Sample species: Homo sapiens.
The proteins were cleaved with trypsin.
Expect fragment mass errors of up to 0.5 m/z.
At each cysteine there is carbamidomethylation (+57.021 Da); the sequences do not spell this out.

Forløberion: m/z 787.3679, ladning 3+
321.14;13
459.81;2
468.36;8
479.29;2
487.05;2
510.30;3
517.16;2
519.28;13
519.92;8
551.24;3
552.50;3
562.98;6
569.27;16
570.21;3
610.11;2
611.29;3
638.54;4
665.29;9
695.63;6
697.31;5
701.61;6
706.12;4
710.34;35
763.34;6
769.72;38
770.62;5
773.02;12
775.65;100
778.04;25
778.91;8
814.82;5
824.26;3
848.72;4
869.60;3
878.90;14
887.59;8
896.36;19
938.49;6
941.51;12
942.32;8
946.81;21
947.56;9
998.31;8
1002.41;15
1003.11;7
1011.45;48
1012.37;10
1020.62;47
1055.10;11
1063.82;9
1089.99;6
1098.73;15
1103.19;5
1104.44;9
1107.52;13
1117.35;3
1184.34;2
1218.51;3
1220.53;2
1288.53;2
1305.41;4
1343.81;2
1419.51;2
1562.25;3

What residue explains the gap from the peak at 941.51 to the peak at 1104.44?
The observed gap, 162.93, agrees with the residue mass of tyrosine (Y), 163.06.

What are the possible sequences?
{"HGDEIITSTTSNYE[Methyl]TQTFSSK": 0.90}

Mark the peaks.
321.14 y3+; 468.36 y4+; 519.28 b10-H2O++; 551.24 y5-H2O+; 569.27 y5+; 570.21 y5+ isotope; 665.29 b6+; 697.31 y6+; 710.34 b13++; 773.02 b14-H2O++; 941.51 y8+; 942.32 y8+ isotope; 946.81 b17++; 1011.45 b18-H2O++; 1020.62 b18++; 1055.10 b19-H2O++; 1063.82 b19++; 1098.73 b20-H2O++; 1104.44 y9+; 1107.52 b20++; 1218.51 y10+; 1288.53 y11-NH3+; 1419.51 b13+

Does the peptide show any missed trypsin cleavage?
Count: 0.

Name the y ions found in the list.
y3, y4, y5, y6, y8, y9 and y10.

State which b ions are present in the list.
b6, b13, b17, b18, b19 and b20.

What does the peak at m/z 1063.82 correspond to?
What appears at m/z 1063.82 is b19++, namely the first 19 residues (HGDEIITSTTSNYETQTFS), charge 2+.